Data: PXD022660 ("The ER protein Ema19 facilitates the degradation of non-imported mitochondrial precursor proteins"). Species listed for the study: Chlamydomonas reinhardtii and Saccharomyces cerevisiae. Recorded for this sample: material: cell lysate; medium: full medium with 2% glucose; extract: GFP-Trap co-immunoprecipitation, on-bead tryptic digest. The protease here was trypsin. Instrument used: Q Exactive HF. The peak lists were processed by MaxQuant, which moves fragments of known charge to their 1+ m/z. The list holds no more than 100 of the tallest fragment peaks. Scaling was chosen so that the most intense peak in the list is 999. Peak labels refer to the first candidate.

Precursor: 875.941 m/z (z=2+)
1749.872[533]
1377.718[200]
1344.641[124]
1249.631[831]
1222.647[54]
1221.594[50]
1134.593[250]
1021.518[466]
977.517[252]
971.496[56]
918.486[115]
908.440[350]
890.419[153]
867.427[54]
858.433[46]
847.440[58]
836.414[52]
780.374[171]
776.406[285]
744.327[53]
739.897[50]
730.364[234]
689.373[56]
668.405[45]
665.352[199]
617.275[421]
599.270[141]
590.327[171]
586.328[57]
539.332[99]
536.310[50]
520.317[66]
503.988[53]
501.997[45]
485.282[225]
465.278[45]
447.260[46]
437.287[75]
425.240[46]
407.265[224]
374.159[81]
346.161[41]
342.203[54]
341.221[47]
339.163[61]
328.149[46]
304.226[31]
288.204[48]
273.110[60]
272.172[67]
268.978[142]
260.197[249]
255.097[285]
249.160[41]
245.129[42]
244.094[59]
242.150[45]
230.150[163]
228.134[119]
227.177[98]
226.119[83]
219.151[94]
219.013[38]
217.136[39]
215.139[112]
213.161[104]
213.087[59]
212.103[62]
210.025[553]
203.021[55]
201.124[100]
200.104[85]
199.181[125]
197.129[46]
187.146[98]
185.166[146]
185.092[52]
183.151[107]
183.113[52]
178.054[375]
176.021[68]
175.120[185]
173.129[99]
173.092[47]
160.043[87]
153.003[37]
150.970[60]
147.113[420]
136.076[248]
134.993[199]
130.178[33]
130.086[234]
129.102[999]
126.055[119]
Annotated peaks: y1 +K (147.113) | y2 +L (260.197) | y3 +F (407.265) | y4 +E (536.310) | y5 +E (665.352) | y6 +D (780.374) | y7 +Q (908.440) | y8 +L (1021.518) | y9 +L (1134.593) | y10 +D (1249.631) | y11 +K (1377.718) | y11^2 (689.373) | y12^2 +T (739.897) | b2 +[+42.0106]-TE (273.110) | b3 +T (374.159) | b5 +KD (617.275) | b6 +L (730.364) | b8 +LQ (971.496) | b11 +DEE (1344.641) | y1-H2O (129.102) | y1-NH3 (130.086) | y7-H2O (890.419) | b2-H2O (255.097) | b5-H2O (599.270) | a3 (346.161) | precursor-NH3^2 (867.427) | int. DLL (342.203)
Peptide call: [+42.0106]-TETKDLLQDEEFLK 99%
Chemical formula: C77H123N17O29; Bond coverage: 12 of 13; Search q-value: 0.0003; Source protein: Sterol O-acyltransferase 1 (ARE1, P25628); Residues: 2-15; Neutral mass: 1749.867 Da; Residues the ladder does not order: T1-E2